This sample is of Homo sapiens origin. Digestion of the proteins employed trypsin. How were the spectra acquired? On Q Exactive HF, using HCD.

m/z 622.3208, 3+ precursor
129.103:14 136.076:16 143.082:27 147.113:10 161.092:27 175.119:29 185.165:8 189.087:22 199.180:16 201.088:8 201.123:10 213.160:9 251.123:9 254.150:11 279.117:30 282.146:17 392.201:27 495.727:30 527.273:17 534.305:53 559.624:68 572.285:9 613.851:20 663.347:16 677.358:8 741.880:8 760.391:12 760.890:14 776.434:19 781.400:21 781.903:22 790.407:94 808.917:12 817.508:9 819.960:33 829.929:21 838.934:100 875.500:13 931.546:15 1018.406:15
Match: STPPEVIVEVLEPYVR and a potassium ion in place of a proton (+37.956 Da), position not fixed by the fragments
Confidence: 90%
Protein match: RNA-binding protein 6 (RBM6, P78332); Protein positions: 666-681; Neutral mass: 1863.941 Da
Annotation: 175.119 [y1 +R], 534.305 [y4 +PYV], 663.347 [y5 +E], 776.434 [y6 +L], 875.500 [y7 +V], 741.880 [y12^2], 790.407 [y13^2 +P], 527.273 [y13^3], 838.934 [y14^2 +P], 559.624 [y14^3], 189.087 [b2 +ST], 781.400 [y13-H2O^2], 781.903 [y13-NH3^2], 829.929 [y14-H2O^2], 161.092 [a2], 185.165 [int VI-CO], 213.160 [int VI], 136.076 [immonium Y]